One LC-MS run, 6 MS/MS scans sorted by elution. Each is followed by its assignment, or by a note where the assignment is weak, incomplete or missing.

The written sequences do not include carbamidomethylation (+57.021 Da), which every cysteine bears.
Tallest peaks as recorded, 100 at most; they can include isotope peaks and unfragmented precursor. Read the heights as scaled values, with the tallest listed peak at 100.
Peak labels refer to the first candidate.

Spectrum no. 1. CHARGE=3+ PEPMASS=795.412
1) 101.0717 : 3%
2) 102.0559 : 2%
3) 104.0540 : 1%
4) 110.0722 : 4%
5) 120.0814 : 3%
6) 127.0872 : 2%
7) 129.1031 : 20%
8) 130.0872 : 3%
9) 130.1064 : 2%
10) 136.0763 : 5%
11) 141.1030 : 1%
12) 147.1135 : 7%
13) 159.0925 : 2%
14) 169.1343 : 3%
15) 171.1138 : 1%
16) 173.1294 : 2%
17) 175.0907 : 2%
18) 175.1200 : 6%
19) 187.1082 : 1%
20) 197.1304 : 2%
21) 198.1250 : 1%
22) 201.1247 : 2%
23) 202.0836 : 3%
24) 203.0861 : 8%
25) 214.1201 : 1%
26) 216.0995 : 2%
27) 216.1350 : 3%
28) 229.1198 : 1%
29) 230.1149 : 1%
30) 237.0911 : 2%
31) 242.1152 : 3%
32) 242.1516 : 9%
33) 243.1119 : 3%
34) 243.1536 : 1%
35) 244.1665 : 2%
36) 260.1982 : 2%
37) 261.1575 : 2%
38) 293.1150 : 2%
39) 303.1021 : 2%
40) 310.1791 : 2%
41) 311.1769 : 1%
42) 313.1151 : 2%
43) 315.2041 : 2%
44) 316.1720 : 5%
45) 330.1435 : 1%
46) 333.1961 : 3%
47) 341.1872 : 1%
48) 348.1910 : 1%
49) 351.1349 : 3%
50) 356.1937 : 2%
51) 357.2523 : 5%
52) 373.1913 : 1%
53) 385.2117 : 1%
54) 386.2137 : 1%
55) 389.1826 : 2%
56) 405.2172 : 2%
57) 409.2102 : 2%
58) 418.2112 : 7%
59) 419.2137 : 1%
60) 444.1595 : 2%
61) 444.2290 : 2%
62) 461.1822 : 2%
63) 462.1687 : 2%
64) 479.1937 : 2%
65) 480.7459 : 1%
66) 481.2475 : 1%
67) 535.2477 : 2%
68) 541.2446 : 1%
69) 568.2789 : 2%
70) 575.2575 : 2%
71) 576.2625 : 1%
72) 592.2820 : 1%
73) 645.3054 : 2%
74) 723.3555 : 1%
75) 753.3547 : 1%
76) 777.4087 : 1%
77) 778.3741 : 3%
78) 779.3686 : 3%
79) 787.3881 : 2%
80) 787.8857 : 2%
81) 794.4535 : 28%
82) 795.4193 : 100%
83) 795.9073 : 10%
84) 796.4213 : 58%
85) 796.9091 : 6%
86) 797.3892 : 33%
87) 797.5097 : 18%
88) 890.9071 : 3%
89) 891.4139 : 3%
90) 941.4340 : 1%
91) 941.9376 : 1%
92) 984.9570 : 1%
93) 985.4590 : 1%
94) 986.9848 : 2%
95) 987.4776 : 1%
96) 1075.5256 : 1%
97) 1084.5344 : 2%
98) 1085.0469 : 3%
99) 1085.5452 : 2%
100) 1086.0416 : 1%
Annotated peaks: y1 +K at 147.1135 | y19^2 at 1084.5344 | y19^3 at 723.3555 | b2 +SK at 216.1350 | y1-18 at 129.1031 | y1-17 at 130.0872 | y3-17 at 357.2523 | y19-18^2 at 1075.5256 | b2-18 at 198.1250 | imm(E) at 102.0559 | imm(H) at 110.0722 | imm(W) at 159.0925 | y1-18 13C at 130.1064
What it could be: {"SKPVGSSVWTNEEENVEHVKK at M+1": "75%", "another sequence or form": "25%"}

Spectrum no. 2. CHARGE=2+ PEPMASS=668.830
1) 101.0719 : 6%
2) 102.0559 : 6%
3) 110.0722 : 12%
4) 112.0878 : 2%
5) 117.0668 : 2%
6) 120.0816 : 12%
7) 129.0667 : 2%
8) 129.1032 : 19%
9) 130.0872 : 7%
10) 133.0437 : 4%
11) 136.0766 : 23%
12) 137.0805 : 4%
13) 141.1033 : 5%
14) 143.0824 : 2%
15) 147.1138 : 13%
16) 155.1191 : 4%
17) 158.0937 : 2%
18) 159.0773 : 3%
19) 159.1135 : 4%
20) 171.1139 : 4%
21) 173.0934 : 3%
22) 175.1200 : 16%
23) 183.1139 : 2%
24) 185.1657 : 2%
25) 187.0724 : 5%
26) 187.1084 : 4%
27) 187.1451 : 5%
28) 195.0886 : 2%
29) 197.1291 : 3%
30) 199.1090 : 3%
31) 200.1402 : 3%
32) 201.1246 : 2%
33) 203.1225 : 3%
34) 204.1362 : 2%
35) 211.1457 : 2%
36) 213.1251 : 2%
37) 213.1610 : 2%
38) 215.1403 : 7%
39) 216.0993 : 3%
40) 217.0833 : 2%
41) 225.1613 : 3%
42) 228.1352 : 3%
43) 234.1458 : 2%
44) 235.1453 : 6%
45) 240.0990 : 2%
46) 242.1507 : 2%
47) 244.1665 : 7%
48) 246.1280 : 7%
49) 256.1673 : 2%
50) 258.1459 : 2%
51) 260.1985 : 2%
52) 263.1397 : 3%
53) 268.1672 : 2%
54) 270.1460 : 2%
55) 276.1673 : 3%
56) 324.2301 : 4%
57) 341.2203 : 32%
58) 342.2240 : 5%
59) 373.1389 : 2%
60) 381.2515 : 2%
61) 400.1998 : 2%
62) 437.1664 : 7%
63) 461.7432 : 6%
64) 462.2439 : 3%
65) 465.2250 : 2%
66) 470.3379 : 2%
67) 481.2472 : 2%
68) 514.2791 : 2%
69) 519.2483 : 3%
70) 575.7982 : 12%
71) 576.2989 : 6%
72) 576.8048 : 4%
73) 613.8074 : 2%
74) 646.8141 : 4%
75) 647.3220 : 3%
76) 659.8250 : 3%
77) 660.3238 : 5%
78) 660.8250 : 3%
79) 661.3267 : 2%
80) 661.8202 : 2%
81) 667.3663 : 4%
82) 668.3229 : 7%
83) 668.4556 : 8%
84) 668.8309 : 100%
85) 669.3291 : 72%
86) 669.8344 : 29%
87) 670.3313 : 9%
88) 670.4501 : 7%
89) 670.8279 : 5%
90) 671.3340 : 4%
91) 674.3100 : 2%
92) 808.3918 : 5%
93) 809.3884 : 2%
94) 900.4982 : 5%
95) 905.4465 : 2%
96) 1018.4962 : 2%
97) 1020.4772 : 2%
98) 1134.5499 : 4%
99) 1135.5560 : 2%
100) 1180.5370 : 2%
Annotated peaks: y1 +R at 175.1200 | y5 at 514.2791 | y9 at 900.4982 | y11^2 +LD[Cation:Na] at 575.7982 | b2 +GE at 187.0724 | b4 +LD[Cation:Na] at 437.1664 | y1-17 at 158.0937 | y4-17 at 400.1998 | y10-17 at 1020.4772 | a2 at 159.0773 | prec-18^2 at 659.8250 | prec-17^2 at 660.3238 | prec^2 at 668.8309 | imm(E) at 102.0559 | imm(R-17) at 112.0878 | y11^2 13C at 576.2989 | y11^2 13C2 at 576.8048 | prec-17^2 13C at 660.8250 | prec-17^2 13C2 at 661.3267 | prec^2 13C at 669.3291 | prec^2 13C2 at 669.8344 | prec^2 13C3 at 670.3313
What it could be: {"GELDTSVVPNGAR plus a sodium ion in place of a proton (+21.982 Da), site not determined": "90%"}

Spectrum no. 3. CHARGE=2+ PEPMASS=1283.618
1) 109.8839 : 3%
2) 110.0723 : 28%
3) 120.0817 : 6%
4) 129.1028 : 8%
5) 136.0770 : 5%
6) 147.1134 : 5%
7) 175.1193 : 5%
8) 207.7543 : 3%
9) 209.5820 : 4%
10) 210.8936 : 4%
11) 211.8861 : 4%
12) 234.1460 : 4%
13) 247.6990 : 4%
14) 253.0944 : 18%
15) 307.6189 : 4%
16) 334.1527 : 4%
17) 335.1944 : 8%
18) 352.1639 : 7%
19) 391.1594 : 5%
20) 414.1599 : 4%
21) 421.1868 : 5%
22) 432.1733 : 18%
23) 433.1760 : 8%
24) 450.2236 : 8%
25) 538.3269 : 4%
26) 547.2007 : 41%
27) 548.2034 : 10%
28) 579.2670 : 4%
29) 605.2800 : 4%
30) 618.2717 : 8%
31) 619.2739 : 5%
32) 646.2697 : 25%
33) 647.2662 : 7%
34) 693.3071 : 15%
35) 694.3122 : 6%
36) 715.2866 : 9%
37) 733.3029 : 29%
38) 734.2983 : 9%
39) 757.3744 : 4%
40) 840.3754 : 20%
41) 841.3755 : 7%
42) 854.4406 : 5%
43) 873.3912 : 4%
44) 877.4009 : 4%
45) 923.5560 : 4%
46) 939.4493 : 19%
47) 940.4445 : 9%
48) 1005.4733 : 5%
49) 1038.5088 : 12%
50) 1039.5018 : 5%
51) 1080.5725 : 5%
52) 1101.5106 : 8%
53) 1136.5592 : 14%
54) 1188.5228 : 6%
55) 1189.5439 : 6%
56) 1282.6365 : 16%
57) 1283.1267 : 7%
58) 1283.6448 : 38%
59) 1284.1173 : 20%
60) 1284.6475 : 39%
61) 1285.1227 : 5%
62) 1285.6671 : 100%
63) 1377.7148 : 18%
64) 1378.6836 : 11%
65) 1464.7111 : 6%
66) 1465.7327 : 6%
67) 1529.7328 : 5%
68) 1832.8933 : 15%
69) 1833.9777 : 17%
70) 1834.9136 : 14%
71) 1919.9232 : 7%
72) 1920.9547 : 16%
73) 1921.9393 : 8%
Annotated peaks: y1 +K at 147.1134 | y2 +S at 234.1460 | y3 +T at 335.1944 | y4 +D at 450.2236 | y5 +E at 579.2670 | y6 +N at 693.3071 | y7 +F at 840.3754 | y8 +V at 939.4493 | y9 +V at 1038.5088 | y12 +PEI at 1377.7148 | y13 +S at 1464.7111 | b3 +MYH at 432.1733 | b4 +D at 547.2007 | b5 +V at 646.2697 | b6 +S at 733.3029 | b10 at 1101.5106 | y1-18 at 129.1028 | b3-18 at 414.1599 | b6-18 at 715.2866 | b16-18^2 at 854.4406 | a5 at 618.2717 | prec^2 at 1283.1267 | internal-HD at 253.0944 | internal-HDV at 352.1639 | internal-PEIVV at 538.3269 | imm(H) at 110.0723 | imm(F) at 120.0817 | imm(Y) at 136.0770 | b3 13C at 433.1760 | b4 13C at 548.2034 | a5 13C at 619.2739 | y6 13C at 694.3122 | y7 13C at 841.3755 | y8 13C at 940.4445
What it could be: {"MYHDVSPTGLSPEIVVFNEDTSK at M+1": "99%"}
Formula: C113H173N27O39S

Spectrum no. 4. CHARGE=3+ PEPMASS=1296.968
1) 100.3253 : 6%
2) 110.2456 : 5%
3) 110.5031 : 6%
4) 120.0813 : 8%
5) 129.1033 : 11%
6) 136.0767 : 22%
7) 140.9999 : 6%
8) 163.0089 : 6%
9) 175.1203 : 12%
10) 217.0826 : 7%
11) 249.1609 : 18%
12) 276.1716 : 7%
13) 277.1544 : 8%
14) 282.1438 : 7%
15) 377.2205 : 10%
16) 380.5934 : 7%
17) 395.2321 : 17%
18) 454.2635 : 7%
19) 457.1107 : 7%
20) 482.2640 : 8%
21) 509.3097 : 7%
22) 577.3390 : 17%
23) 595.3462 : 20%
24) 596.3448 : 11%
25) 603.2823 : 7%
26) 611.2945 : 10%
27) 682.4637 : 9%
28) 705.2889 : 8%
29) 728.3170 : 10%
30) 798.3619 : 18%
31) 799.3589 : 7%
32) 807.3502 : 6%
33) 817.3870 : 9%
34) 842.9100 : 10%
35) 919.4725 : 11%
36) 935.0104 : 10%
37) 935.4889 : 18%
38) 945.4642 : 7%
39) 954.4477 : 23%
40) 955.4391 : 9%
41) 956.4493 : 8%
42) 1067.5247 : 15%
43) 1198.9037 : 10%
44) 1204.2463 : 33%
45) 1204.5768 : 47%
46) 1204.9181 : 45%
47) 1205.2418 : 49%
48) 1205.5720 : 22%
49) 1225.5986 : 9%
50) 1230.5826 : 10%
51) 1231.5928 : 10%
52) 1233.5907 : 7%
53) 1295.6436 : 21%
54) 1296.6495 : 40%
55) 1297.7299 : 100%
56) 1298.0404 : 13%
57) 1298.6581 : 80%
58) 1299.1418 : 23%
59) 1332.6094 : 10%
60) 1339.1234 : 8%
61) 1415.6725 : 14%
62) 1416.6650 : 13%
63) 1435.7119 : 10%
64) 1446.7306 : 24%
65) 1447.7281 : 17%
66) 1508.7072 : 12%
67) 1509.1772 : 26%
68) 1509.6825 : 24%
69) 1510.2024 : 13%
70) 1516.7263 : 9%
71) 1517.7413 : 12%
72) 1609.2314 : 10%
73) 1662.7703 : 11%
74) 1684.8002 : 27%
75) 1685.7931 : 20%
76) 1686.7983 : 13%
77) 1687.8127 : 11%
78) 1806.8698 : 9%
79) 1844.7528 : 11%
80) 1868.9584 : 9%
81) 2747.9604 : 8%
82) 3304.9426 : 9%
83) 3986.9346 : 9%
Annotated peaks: y1 +R at 175.1203 | y2 +T at 276.1716 | y3 +T at 377.2205 | y6 +FNC at 798.3619 | y8 +GV at 954.4477 | y9 +L at 1067.5247 | y10 +Y at 1230.5826 | y12 +GQ at 1415.6725 | y13 +T at 1516.7263 | y15 +PA at 1684.8002 | y15^2 at 842.9100 | y23^2 at 1339.1234 | y26^2 +PNE at 1509.1772 | y28^2 +SI at 1609.2314 | y32^3 at 1204.5768 | b2 +LY at 277.1544 | b32^2 at 1806.8698 | a2 at 249.1609 | internal-PPS at 282.1438 | internal-PPSI at 395.2321 | internal-PDKI at 454.2635 | internal-PPSIS at 482.2640 | internal-PPSISI at 595.3462 | imm(F) at 120.0813 | imm(Y) at 136.0767 | internal-PPSISI 13C at 596.3448 | y6 13C at 799.3589 | y32^3 13C at 1204.9181 | y10 13C at 1231.5928 | y12 13C at 1416.6650 | y26^2 13C at 1509.6825 | y13 13C at 1517.7413 | y15 13C at 1685.7931 | y15 13C2 at 1686.7983 | y15 13C3 at 1687.8127
What it could be: {"LYPPSISIPNEPDKIQ[Deamidated]SYCPATGQYLGVFNCTTR at M+1": "80%", "LYPPSISIPN[Deamidated]EPDKIQSYCPATGQYLGVFNCTTR at M+1": "5%"}

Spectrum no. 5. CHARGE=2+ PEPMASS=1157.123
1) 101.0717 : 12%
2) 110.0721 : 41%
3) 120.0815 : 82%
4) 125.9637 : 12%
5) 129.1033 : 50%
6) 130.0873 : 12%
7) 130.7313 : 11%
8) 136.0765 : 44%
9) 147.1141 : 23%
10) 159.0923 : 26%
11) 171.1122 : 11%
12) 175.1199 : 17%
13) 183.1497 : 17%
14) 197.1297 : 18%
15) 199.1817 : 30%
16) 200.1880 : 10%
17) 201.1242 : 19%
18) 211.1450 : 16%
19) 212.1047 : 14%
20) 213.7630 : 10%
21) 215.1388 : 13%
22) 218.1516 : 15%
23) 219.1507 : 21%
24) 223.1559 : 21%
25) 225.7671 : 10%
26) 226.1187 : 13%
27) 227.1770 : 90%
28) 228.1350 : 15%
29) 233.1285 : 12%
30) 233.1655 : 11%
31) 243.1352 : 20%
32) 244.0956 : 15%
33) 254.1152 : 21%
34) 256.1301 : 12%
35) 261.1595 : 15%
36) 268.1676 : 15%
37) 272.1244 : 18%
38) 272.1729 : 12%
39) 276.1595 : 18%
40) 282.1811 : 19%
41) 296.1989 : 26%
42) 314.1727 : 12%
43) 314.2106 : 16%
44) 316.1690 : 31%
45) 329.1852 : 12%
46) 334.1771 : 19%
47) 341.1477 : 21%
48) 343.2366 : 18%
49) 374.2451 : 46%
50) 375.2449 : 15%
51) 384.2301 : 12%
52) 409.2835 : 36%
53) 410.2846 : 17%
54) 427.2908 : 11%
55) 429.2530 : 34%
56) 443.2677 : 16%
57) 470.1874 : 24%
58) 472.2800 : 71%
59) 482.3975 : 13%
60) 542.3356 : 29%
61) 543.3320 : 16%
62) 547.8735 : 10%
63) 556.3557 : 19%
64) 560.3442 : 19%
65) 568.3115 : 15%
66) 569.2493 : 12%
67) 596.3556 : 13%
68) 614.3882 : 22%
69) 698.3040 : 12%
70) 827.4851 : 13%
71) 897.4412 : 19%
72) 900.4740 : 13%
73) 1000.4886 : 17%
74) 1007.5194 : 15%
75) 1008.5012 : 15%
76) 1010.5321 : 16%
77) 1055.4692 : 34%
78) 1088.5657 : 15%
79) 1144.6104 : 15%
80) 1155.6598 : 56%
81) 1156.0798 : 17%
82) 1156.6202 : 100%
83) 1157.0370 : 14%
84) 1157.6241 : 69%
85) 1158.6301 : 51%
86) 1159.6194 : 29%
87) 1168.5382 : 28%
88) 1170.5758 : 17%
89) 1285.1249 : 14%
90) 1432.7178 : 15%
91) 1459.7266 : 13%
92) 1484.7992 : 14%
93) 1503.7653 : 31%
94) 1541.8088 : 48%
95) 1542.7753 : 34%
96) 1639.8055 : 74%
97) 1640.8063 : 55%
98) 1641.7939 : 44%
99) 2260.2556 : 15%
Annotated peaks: y1 +K at 147.1141 | y2 +E at 276.1595 | y4 +PV at 472.2800 | y7 +ELL at 827.4851 | y13 at 1542.7753 | y14 +P at 1639.8055 | b2 +IL at 227.1770 | b3 +F at 374.2451 | b5 +VS at 560.3442 | y1-18 at 129.1033 | y1-17 at 130.0873 | b5-18 at 542.3356 | a2 at 199.1817 | prec^2 at 1156.6202 | internal-FVS-18 at 316.1690 | internal-FVS at 334.1771 | internal-PNE at 341.1477 | internal-PNEEVE at 698.3040 | imm(F) at 120.0815 | b3 13C at 375.2449 | y14 13C at 1640.8063
What it could be: {"ILFVSIPNEEVEDELLPVEK at M+1": "90%"}
Formula: C106H170N22O35

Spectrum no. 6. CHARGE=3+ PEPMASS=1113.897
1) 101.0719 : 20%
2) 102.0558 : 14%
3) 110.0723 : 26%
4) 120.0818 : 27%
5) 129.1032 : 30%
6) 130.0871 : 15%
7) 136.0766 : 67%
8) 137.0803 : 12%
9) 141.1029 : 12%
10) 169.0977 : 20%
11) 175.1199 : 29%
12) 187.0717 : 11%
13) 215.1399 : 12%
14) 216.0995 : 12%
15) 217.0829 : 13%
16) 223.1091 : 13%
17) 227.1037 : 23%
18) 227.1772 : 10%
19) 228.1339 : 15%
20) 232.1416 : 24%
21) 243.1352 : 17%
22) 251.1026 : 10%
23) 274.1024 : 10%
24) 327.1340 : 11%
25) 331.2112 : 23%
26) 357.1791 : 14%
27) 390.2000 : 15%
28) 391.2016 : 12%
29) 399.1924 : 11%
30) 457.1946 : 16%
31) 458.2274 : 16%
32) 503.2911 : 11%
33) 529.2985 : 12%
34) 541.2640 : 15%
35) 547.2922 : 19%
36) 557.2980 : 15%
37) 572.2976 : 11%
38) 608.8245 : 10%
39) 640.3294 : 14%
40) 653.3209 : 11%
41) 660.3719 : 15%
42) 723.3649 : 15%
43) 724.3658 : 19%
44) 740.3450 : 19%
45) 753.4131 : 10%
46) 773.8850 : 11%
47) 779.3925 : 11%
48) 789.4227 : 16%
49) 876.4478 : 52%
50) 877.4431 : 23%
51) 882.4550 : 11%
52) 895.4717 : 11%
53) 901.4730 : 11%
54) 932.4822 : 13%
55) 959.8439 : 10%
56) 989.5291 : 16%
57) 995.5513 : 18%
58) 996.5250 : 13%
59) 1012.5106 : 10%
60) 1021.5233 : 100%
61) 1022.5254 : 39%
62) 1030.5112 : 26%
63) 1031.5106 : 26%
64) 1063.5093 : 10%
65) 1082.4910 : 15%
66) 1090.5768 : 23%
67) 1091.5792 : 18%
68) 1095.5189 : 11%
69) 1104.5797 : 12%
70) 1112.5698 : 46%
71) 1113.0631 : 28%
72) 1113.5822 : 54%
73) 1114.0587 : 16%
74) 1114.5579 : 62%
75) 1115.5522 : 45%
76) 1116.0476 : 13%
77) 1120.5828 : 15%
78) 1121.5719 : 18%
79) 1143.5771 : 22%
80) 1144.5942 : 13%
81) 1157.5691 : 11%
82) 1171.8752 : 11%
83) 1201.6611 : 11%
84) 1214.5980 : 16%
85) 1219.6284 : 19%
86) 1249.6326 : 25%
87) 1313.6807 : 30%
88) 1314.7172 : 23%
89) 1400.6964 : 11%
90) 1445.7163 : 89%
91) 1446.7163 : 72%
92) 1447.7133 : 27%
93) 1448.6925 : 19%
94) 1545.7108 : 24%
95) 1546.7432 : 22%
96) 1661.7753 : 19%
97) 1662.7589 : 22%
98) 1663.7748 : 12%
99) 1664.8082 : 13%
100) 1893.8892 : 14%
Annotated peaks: y1 +R at 175.1199 | y2 +G at 232.1416 | y3 +V at 331.2112 | y5 +TD at 547.2922 | y6 +I at 660.3719 | y7 +E at 789.4227 | y8 +S at 876.4478 | y9 +L at 989.5291 | y10 +T at 1090.5768 | y11 +E at 1219.6284 | y13 +PE at 1445.7163 | y13^2 at 723.3649 | y14 +T at 1546.7432 | y14^2 at 773.8850 | y15 +D at 1661.7753 | b5 at 529.2985 | b9 at 901.4730 | b10 +E at 1030.5112 | b11 +I at 1143.5771 | b11^2 at 572.2976 | b13 +AV at 1313.6807 | b10-18 at 1012.5106 | internal-GES at 274.1024 | internal-TPEE at 457.1946 | imm(E) at 102.0558 | imm(Y) at 136.0766 | imm(Y) 13C at 137.0803 | b10 13C at 1031.5106 | y10 13C at 1091.5792 | y13 13C at 1446.7163 | y13 13C2 at 1447.7133
What it could be: {"KLTGESLDGEIAVSYLDTPEETLSEITDVGR at M+2": "99%"}
Formula: C143H233N35O56

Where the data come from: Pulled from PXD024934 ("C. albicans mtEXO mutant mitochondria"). Origin (species): Candida albicans. The sample: material: isolated mitochondria; extract: FASP trypsin digest. The digest was prepared with trypsin. Peptides were fragmented with HCD and the spectra were recorded on LTQ Orbitrap Elite.